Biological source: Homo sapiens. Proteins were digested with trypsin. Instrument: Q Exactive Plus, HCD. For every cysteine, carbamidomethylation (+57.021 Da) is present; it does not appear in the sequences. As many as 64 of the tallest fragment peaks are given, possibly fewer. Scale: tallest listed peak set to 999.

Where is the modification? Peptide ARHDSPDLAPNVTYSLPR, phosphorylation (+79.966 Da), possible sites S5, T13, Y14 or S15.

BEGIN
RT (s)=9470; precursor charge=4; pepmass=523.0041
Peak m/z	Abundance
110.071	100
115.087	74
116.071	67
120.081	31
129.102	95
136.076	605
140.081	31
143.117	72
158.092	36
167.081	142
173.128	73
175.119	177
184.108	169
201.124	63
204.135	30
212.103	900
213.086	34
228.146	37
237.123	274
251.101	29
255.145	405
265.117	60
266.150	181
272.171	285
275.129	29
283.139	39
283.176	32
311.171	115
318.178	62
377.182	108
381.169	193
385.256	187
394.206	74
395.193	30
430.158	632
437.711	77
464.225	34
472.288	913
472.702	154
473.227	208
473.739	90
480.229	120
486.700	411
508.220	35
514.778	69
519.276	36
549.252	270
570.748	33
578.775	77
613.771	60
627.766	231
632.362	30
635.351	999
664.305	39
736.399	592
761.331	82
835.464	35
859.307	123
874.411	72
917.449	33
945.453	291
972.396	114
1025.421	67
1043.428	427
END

The residue carrying it is S5: ARHDS[+79.9663]PDLAPNVTYSLPR. With the modification on S5 there is a fit to b7 2+ at 430.158, y6 at 736.399 and b9 at 1043.428; with it on T13 there is not. b7 2+ at 430.158, y5 at 635.351 and y6 at 736.399 can be explained by S5 but not by Y14. There is a fit between b7 2+ at 430.158, y4 at 472.288 and y5 at 635.351 and S5, and none between b7 2+ at 430.158, y4 at 472.288 and y5 at 635.351 and S15.

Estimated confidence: 99%
Peak assignments:
110.071 → Imm-H
136.076 → Imm-Y
158.092 → y1-NH3
173.128 → internal-VT-CO
175.119 → y1
184.108 → internal-PN-CO
201.124 → internal-VT
212.103 → internal-PN
213.086 → internal-PD
228.146 → b2
237.123 → internal-TY-CO
251.101 → internal-YS
255.145 → y2-NH3
265.117 → internal-TY
272.171 → y2
275.129 → b5-H3PO4 2+
283.139 → internal-APN
311.171 → internal-PNV
318.178 → y5 2+
381.169 → b7-H3PO4 2+
385.256 → y3
430.158 → b7 2+
437.711 → b8-H3PO4 2+
472.288 → y4
473.227 → b9-H3PO4 2+
480.229 → b4
486.700 → b8 2+
514.778 → y9-H2O 2+
549.252 → b5-H3PO4
570.748 → b10 2+
578.775 → b11-H3PO4 2+
627.766 → b11 2+
635.351 → y5
736.399 → y6
761.331 → b7-H3PO4
835.464 → y7
859.307 → b7
874.411 → b8-H3PO4
945.453 → b9-H3PO4
972.396 → b8
1025.421 → b9-H2O
1043.428 → b9